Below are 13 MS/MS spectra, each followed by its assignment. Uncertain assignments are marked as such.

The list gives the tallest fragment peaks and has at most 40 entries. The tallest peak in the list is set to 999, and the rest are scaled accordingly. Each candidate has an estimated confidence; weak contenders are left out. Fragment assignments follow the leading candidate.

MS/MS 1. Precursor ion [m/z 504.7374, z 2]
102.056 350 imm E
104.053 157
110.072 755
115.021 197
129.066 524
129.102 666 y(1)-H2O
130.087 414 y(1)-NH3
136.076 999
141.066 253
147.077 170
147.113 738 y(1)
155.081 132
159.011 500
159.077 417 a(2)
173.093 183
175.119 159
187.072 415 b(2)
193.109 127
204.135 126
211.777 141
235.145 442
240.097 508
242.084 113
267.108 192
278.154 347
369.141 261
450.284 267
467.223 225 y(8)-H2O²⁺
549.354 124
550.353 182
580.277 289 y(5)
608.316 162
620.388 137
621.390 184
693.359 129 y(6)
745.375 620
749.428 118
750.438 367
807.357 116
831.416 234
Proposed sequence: GEEISC[+71.0371]TAK
Estimated probability: 0.90
Protein: tRNA-specific 2-thiouridylase MnmA (mnmA, O35020)

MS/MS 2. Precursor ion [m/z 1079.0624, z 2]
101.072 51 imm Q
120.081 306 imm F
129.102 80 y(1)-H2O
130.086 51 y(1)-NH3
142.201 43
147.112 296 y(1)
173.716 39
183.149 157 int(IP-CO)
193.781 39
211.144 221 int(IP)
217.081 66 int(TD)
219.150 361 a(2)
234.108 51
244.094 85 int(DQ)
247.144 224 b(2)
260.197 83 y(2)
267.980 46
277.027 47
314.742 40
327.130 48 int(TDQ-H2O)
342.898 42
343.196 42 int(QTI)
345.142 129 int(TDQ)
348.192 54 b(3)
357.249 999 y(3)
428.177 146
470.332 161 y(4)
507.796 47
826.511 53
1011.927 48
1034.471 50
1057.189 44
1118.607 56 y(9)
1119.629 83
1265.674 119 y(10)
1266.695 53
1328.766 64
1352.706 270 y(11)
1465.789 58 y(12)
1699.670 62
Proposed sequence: FVTDQTISFYENEIIPLK
Estimated probability: 0.99
Bond coverage: 10 of 17
Protein: Beta-galactosidase GanA (ganA, O07012)

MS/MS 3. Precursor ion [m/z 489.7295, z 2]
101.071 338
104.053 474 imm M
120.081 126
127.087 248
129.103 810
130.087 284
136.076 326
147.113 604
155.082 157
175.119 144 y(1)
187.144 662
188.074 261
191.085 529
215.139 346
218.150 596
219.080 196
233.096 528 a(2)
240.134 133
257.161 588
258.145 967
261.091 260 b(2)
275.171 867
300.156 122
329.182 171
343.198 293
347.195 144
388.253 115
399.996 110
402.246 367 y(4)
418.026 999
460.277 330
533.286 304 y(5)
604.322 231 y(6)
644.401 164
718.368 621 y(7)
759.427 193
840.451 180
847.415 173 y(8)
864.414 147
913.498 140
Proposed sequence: MENAMGLGR
Estimated probability: 0.99
Bond coverage: 6 of 8
Protein: Tryptophan--tRNA ligase (trpS, P21656)

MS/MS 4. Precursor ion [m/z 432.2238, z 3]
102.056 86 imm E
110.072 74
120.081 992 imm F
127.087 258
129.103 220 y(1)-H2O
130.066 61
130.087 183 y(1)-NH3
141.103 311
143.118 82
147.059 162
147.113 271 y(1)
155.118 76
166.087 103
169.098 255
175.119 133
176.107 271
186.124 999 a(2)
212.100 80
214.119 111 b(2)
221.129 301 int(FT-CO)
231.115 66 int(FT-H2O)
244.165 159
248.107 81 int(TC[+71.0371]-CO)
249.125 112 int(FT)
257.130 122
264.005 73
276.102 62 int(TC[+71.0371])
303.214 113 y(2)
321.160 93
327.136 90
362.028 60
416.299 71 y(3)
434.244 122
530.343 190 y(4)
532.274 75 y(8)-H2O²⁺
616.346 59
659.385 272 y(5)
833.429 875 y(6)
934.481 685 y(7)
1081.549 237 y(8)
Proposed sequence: NVFTC[+71.0371]ENIRK
Estimated probability: 0.90
Protein: Isochorismatase (dhbB, P45743)

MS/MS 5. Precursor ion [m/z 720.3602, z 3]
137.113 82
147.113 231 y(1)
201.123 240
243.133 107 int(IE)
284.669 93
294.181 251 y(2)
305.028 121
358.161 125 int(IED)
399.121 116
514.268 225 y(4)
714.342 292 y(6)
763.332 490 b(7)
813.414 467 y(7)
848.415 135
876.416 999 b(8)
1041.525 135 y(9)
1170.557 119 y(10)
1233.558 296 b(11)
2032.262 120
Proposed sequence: SDRFDAAIIEDIVAEGYFK
Estimated probability: 0.99
Bond coverage: 10 of 18
Protein: Arginine-binding extracellular protein ArtP (artP, P54535)

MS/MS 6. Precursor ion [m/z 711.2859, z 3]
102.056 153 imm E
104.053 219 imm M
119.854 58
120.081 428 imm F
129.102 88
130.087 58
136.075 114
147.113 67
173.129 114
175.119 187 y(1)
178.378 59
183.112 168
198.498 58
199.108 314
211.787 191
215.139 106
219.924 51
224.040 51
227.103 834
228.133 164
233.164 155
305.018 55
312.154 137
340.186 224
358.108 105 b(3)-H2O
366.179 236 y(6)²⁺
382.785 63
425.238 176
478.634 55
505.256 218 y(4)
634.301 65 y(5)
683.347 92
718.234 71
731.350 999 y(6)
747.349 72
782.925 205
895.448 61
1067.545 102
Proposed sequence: MDENMEFLEM[+15.9949]DPEMAQR
Estimated probability: 0.65
Other possibilities: MDENM[+15.9949]EFLEMDPEMAQR, 0.20; M[+15.9949]DENMEFLEMDPEMAQR, 0.05
Protein: Vegetative protein 296 (sufC, P80866)

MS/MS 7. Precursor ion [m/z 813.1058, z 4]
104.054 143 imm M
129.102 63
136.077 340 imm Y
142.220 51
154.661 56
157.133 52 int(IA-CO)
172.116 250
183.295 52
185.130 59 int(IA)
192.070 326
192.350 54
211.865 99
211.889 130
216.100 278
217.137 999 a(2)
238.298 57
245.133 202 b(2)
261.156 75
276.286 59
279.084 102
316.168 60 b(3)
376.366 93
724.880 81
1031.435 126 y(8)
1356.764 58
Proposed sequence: MIAGGYNGSIAGGVHC[+71.0371]ADEGC[+71.0371]LMIDDHC[+71.0371]AR
Estimated probability: 0.60

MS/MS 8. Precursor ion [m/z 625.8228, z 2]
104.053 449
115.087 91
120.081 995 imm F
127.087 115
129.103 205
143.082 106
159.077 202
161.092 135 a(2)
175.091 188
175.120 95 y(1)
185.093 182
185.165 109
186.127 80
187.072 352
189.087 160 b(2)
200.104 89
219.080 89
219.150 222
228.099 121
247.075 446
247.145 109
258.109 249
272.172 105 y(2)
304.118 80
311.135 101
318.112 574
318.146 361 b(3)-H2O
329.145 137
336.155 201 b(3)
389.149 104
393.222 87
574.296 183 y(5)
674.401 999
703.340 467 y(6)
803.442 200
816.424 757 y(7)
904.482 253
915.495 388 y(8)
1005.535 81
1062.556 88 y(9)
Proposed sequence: TSFVLENSTPR
Estimated probability: 0.99
Bond coverage: 7 of 10
Protein: Surfactin synthase subunit 1 (srfAA, P27206)

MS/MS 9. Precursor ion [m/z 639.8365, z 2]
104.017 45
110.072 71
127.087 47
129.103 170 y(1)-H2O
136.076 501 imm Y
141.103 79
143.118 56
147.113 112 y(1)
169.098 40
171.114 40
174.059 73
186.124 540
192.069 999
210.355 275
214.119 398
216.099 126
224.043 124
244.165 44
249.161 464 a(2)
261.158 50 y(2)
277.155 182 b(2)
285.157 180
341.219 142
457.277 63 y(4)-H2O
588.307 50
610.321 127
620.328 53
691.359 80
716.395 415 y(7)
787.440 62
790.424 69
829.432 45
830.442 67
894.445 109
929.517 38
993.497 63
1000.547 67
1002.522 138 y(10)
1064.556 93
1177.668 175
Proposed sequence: YLTNAPGSTLNK
Estimated probability: 0.90
Bond coverage: 4 of 11
Protein: Uncharacterized protein FadG (fadG, O34320)

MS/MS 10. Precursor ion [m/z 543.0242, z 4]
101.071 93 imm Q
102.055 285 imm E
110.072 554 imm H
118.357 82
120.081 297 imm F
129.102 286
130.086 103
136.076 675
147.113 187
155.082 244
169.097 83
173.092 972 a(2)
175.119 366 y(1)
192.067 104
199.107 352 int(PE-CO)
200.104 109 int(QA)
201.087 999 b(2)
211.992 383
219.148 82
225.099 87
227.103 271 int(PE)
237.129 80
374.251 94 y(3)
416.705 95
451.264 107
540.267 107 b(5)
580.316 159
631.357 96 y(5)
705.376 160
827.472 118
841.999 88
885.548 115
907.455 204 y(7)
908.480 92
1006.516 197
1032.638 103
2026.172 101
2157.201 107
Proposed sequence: AELPEGMAVHQVFEEQAKR
Estimated probability: 0.90
Bond coverage: 6 of 18
Protein: Surfactin synthase subunit 2 (srfAB, Q04747)

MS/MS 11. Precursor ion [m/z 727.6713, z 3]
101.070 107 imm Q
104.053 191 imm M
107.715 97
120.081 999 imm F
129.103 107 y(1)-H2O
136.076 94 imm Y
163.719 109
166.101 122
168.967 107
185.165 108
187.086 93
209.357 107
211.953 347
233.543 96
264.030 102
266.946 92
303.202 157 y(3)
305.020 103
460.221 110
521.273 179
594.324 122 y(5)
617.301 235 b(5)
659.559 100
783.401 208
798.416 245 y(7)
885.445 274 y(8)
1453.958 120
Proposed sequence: KDMLETMQGDFSGFYQGVK
Estimated probability: 0.90
Bond coverage: 5 of 18
Protein: Chromosome partition protein Smc (smc, P51834)

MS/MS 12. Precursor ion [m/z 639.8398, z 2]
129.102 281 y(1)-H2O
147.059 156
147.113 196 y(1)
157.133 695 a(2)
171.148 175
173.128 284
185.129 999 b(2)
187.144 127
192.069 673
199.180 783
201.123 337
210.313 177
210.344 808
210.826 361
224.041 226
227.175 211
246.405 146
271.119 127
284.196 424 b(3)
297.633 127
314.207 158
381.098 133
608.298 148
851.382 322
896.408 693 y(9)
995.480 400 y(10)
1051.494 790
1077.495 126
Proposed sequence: ALVVC[+71.0371]SSGIGSSK
Estimated probability: 0.90
Protein: Transcriptional regulator MtlR (mtlR, P96574)

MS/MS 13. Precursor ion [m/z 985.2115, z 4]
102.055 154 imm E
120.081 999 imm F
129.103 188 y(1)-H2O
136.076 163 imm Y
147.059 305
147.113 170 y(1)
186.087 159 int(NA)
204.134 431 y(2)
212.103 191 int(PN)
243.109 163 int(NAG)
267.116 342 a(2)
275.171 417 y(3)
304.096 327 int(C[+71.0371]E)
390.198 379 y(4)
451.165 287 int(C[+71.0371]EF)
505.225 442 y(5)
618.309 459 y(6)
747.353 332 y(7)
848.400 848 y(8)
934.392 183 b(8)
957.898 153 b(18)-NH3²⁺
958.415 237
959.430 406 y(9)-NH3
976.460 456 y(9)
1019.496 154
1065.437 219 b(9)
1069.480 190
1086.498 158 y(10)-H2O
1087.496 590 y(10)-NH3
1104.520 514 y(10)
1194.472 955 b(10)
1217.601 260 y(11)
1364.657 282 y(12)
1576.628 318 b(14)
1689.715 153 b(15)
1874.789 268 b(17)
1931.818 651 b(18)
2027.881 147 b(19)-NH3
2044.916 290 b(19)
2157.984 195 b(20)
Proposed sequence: MYGLSC[+71.0371]HAMEPNNGINAGILLC[+71.0371]EFLQQTELDDAGK
Estimated probability: 0.90
Protein: Putative dipeptidase YtjP (ytjP, O34944)

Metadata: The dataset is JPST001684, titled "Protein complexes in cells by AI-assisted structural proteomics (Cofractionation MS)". The sample is from Bacillus subtilis subsp. subtilis str. 168. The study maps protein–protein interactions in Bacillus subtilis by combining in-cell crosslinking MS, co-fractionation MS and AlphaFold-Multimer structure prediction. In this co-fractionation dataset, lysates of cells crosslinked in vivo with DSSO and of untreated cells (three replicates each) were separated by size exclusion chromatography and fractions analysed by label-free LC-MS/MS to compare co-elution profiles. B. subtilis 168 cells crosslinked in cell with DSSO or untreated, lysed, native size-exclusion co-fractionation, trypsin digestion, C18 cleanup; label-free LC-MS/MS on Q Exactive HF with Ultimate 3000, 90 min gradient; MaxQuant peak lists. Proteins were cut into peptides with trypsin.